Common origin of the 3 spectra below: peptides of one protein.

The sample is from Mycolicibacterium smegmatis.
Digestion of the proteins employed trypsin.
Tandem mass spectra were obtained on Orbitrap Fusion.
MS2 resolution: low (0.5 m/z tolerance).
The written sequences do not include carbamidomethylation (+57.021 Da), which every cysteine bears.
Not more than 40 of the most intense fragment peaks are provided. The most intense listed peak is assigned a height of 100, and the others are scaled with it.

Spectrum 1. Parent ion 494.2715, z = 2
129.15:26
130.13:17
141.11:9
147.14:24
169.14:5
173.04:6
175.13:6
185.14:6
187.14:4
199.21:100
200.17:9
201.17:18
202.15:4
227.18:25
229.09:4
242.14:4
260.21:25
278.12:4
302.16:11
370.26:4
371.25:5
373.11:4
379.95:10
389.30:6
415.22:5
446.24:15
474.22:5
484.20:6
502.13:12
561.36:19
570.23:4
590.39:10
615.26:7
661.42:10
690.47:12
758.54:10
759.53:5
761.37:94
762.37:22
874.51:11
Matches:
1. LIAEDGELK [0.99]
Peak annotations: 147.14 y1, 260.21 y2, 389.30 y3, 446.24 y4, 561.36 y5, 690.47 y6, 761.37 y7, 874.51 y8, 227.18 b2, 129.15 y1-H2O, 242.14 y2-H2O, 371.25 y3-H2O, 199.21 a2, 762.37 y7 13C

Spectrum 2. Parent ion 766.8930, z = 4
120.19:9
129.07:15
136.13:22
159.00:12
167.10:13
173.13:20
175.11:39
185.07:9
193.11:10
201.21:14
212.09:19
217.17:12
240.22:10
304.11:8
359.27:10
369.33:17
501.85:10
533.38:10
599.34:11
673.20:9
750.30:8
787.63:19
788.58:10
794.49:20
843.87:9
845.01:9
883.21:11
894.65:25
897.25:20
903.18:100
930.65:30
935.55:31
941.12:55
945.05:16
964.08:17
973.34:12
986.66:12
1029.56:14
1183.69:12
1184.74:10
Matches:
1. FPNPNDRDHLATLSFRPLQFVTEGHR [0.99]
Peak annotations: 175.11 y1, 369.33 y3, 599.34 y5, 1183.69 y10, 787.63 y13²⁺, 843.87 y14²⁺, 894.65 y15²⁺, 986.66 y17²⁺, 794.49 y20³⁺, 903.18 y23³⁺, 941.12 y24³⁺, 359.27 b3, 217.17 a2, 973.34 y8 or y25³⁺, 120.19 Imm-F, 1184.74 y10 13C

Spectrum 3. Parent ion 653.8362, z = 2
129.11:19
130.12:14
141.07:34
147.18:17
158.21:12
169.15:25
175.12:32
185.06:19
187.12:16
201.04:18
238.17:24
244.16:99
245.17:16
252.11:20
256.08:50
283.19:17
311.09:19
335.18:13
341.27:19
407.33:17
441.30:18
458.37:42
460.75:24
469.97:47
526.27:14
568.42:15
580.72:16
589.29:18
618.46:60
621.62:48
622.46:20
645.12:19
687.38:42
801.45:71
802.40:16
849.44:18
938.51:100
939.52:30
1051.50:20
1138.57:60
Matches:
1. APSLHNTQPWR [0.99]
Peak annotations: 175.12 y1, 458.37 y3, 687.38 y5, 801.45 y6, 938.51 y7, 469.97 y7²⁺, 1051.50 y8, 526.27 y8²⁺, 1138.57 y9, 618.46 y10²⁺, 169.15 b2, 256.08 b3, 849.44 b8, 158.21 y1-NH3, 441.30 y3-NH3, 335.18 y5-H2O²⁺, 460.75 y7-H2O²⁺, 238.17 b3-H2O, 141.07 a2, 341.27 a4, 645.12 precursor-H2O²⁺, 802.40 y6 13C, 939.52 y7 13C

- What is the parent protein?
  NAD(P)H nitroreductase acg (MSMEI_5108, I7G751).

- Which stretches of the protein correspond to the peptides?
  APSLHNTQPWR (21-31), LIAEDGELK (32-40), FPNPNDRDHLATLSFRPLQFVTEGHR (86-111).

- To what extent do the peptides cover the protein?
  They cover 46 of 329 residues (14%).